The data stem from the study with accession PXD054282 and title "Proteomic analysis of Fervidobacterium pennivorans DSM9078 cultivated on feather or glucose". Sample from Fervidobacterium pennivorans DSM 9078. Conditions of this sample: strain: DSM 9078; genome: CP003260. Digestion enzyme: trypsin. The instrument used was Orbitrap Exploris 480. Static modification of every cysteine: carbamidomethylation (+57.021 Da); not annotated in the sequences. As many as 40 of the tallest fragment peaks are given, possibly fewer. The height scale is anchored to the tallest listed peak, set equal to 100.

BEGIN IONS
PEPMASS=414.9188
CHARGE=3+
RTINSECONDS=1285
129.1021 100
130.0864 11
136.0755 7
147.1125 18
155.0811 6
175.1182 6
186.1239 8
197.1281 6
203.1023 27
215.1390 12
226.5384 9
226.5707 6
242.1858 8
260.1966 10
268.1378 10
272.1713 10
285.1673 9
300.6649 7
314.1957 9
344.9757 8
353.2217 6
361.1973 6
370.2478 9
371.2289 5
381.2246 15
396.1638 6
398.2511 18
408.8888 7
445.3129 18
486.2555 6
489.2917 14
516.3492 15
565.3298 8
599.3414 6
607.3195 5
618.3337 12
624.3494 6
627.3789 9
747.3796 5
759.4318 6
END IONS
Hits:
- LKELDQAGKLK - 0.99
Mods: none; Calculated mass: 1241.7343 Da; Error: +0.2 ppm; Explained intensity: 51%; Bond coverage: 9 of 10; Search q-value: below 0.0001; Protein: Transcriptional regulator with HTH domain and aminotransferase domain (Ferpe_0343, H9UAE1); Residues the ladder does not order: G8-K9
Peak labels: 129.1021 y1-H2O, 130.0864 y1-NH3, 147.1125 y1, 242.1858 b2, 260.1966 y2, 314.1957 y6-NH3²⁺, 353.2217 b3-H2O, 371.2289 b3, 445.3129 y4, 486.2555 int KELD, 516.3492 y5, 565.3298 y10²⁺, 599.3414 b5, 627.3789 y6-NH3, 759.4318 y7
Likely also present: QRLPEEWRK, charge 3, m/z 414.56; its peaks: 285.1673 b2, 398.2511 b3, 489.2917 y3, 618.3337 y4, 624.3494 b5, 747.3796 y5